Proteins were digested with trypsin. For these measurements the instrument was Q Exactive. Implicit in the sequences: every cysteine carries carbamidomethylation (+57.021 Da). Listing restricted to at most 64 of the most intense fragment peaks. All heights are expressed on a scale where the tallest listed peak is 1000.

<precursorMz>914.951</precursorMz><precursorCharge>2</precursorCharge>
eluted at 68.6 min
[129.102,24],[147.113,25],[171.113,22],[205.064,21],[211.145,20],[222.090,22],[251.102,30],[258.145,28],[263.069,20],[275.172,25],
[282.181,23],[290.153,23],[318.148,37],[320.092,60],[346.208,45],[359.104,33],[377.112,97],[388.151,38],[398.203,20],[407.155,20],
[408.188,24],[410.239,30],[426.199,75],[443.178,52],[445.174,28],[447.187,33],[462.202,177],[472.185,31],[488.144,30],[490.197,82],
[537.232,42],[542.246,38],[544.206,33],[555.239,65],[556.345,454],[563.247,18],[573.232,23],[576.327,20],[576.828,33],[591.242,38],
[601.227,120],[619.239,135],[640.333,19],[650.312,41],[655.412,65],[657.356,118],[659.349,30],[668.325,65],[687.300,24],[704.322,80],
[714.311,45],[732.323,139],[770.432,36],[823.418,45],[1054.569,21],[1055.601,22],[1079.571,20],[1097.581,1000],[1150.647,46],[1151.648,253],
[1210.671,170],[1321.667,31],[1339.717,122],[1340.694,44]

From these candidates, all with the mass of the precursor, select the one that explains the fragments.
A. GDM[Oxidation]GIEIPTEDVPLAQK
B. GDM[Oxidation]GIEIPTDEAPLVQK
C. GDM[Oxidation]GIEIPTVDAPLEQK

Candidate A, GDM[Oxidation]GIEIPTEDVPLAQK. Count the b and y ions that match: 14 for A, 11 for B and 10 for C.

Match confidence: 0.99
Fragment assignments: 129.102 y1-18 | 147.113 y1 | 171.113 internal GI | 205.064 internal M[Oxidation]G | 211.145 internal IP | 258.145 y2-17 | 263.069 internal DM[Oxidation] | 275.172 y2 | 282.181 internal PLA | 318.148 internal M[Oxidation]GI | 320.092 b3 | 346.208 y3 | 359.104 b4-18 | 377.112 b4 | 410.239 internal PLAQ | 426.199 b5-64 | 443.178 internal PTED | 447.187 internal M[Oxidation]GIE | 462.202 a5 | 472.185 b5-18 | 490.197 b5 | 542.246 internal PTEDV | 555.239 b6-64 | 556.345 y5 | 591.242 a6 | 601.227 b6-18 | 619.239 b6 | 655.412 y6 | 668.325 b7-64 | 714.311 b7-18 | 732.323 b7 | 770.432 y7 | 1079.571 y10-18 | 1097.581 y10 | 1210.671 y11 | 1339.717 y12